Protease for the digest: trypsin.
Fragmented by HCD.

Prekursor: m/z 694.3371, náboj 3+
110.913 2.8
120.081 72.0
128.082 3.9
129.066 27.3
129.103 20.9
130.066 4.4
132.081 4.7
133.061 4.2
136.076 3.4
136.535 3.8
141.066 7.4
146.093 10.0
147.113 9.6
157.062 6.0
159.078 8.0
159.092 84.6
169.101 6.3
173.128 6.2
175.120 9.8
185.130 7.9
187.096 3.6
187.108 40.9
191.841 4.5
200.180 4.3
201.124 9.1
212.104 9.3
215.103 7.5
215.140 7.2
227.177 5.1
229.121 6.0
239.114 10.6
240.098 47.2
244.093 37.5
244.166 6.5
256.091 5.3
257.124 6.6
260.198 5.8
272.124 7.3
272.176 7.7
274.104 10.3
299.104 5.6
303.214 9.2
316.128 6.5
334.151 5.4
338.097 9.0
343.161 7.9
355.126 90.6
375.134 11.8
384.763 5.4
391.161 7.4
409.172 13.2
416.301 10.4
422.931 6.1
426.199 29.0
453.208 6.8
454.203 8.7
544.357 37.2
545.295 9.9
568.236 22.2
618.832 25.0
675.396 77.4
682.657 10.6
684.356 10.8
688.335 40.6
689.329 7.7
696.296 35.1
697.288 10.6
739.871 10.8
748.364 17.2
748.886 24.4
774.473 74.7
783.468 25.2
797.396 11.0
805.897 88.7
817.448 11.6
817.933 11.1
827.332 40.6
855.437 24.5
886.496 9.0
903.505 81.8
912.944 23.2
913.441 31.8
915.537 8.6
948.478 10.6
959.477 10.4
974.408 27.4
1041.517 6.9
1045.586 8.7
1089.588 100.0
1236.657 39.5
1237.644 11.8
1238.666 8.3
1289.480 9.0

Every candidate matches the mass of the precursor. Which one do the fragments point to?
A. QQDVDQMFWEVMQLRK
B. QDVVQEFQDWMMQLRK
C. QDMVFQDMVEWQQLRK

Answer: A
In terms of matched b and y ions, the counts are 16 for A, 7 for B and 6 for C.

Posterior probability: 99%
Ions assigned: imm F = 120.081; y1-H2O = 129.103; y1 = 147.113; imm W = 159.092; internal DV-CO = 187.108; internal EV-CO = 201.124; internal DV = 215.103; internal EV = 229.121; b2-H2O = 239.114; b2-NH3 = 240.098; internal QD = 244.093; b2 = 257.124; y2 = 303.214; internal WE = 316.128; internal QDV = 343.161; b3-NH3 = 355.126; internal DQM = 375.134; y3 = 416.301; b4-H2O = 453.208; y4 = 544.357; y8^2 = 545.295; b5-H2O = 568.236; y9^2 = 618.832; y5 = 675.396; y10^2 = 684.356; precursor-H2O^3 = 688.335; b6-H2O = 696.296; b6-NH3 = 697.288; y11-NH3^2 = 739.871; y6 = 774.473; y12^2 = 805.897; b7-H2O = 827.332; y13^2 = 855.437; y7 = 903.505; y14^2 = 912.944; y14^2 isotope = 913.441; b8-H2O = 974.408; y8 = 1089.588; y9 = 1236.657